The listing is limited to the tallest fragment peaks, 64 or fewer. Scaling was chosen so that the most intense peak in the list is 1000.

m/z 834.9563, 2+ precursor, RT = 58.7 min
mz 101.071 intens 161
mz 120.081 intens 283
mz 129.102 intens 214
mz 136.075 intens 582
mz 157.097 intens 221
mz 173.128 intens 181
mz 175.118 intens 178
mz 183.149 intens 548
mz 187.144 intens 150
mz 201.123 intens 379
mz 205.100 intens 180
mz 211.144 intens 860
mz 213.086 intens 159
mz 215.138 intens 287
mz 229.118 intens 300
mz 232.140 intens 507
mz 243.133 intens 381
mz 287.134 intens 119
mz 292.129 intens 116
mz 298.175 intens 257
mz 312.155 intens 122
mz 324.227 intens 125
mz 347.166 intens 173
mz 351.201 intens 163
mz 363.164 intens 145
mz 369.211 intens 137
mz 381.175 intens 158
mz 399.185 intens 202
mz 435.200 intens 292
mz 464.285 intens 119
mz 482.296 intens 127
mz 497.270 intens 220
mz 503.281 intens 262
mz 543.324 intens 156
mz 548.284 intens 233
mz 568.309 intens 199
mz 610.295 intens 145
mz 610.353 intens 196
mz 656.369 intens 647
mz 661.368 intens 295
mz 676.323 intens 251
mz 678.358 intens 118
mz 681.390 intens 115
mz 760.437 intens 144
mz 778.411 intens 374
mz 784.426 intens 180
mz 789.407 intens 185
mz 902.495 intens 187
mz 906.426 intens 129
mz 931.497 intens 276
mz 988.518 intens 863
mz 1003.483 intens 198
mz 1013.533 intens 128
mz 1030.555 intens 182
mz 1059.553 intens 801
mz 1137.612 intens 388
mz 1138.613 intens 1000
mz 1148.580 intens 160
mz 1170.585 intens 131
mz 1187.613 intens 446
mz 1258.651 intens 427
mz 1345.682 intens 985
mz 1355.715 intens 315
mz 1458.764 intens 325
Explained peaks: immonium Q 101.07, immonium F 120.08, int IS-CO 173.13, y1 175.12, a2 183.15, int IS 201.12, b2 211.14, y2 232.14, int SAQ 287.13, int PIS 298.18, b3 324.23, y3 347.17, int PISA 369.21, b5-H2O 464.29, b5 482.30, int PISAQ 497.27, int PISAQA 568.31, b6 610.35, y6 656.37, b7 681.39, y15²⁺ 778.41, y7 784.43, y8 931.50, y9 988.52, b10 1013.53, y10 1059.55, y11-NH3 1170.59, y11 1187.61, y12 1258.65, y13 1345.68, y14 1458.76
Suggested sequence: IPISAQAGFQPLVDGR
Match confidence: very high, 99%
Competing matches: none
Cleavages seen: 13 of 15
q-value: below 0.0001
From protein: Uncharacterized protein LOC116288820 (LOC116288820, A0A6P8H8G8)
Location: 167-182
Likely co-fragmented peptide: VEYQDC(cam)LVLLC(cam)QK, 2+, precursor 834.41. Ions: b2 229.12, y3 435.20, y4 548.28, y5 661.37, y6 760.44, y9 1148.58

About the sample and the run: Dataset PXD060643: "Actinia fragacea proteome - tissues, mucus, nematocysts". The analysed material came from Actinia fragacea. Conditions of this sample: material: nematocysts; extract: SDT buffer protein extract, trypsin digest. For digestion, trypsin was used. Spectra were acquired on Q Exactive HF.